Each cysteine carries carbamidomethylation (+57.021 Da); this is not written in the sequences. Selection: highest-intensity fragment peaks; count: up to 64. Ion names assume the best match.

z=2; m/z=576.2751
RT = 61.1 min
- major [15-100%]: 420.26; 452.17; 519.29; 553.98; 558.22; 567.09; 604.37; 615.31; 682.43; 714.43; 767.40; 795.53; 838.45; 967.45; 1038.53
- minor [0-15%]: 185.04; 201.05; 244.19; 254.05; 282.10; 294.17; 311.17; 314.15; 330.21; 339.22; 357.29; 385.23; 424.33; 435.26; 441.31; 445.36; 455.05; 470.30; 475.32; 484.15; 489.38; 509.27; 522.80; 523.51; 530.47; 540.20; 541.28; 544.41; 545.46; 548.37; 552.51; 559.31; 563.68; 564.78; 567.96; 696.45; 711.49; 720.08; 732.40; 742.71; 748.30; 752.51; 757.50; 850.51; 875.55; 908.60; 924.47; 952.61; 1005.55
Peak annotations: 441.31 is y3 +YMK; 604.37 is y4 +Y; 767.40 is y5 +Y; 838.45 is y6 +A; 967.45 is y7 +E; 1038.53 is y8 +A; 185.04 is b2 +IA; 314.15 is b3 +E; 385.23 is b4 +A; 548.37 is b5 +Y; 711.49 is b6 +Y; 1005.55 is b8 +YM; 424.33 is y3-NH3; 475.32 is y7-H2O++; 357.29 is a4; 567.09 is prec-H2O++
Peptide: IAEAYYYMK, 99%
Mods: none; Formula: C55H78N10O15S; Precursor error: -1.1 ppm; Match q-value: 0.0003; Protein match: Regulatory protein RapC (rapC, P94415); Taxon: Bacillus subtilis; Stretches of unproven order: Y7-M8

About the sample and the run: The sample is from Bacillus subtilis subsp. subtilis str. 168. Recorded for this sample: strain: 168 trp+; material: cells; extract: trypsin digest; method: LTQ Orbitrap Elite, CID. The digesting enzyme was trypsin. How were the ions fragmented? By CID. Fragment tolerance: 0.5 m/z.